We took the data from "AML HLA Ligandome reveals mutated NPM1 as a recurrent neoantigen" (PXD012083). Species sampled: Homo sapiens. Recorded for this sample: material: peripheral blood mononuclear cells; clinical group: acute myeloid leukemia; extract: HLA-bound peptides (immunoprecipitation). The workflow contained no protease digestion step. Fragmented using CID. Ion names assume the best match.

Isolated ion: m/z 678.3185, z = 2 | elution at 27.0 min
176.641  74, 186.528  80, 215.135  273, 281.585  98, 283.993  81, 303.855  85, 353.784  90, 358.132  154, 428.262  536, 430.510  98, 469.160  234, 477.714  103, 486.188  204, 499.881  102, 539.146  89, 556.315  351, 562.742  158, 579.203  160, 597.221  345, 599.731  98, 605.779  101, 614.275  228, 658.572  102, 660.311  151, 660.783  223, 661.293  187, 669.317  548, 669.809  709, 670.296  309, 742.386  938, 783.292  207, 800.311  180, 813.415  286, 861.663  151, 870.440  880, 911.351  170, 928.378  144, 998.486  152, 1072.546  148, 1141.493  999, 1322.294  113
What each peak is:
- 215.135: y2
- 428.262: y4
- 556.315: y5
- 742.386: y7
- 813.415: y8
- 870.440: y9
- 998.486: y10
- 614.275: y12 2+
- 358.132: b4
- 486.188: b5
- 800.311: b9
- 928.378: b10
- 1141.493: b12
- 605.779: y12-NH3 2+
- 469.160: b5-NH3
- 597.221: b7-NH3
- 783.292: b9-NH3
- 911.351: b10-NH3
- 562.742: b12-NH3 2+
- 669.317: p-H2O 2+
- 669.809: p-NH3 2+
Possible sequences:
- GADNQGAGEQGRPV	high
Theoretical neutral mass: 1354.6226 Da | Precursor error: -0.1 ppm | Cleavages seen: 8 of 13 | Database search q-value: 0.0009 | Protein match: Y-box-binding protein 1 (YBX1, P67809) | Protein positions: 220-233 | Order taken from the database: G1-A2, D3-N4, G8-E9, G11-R12, P13-V14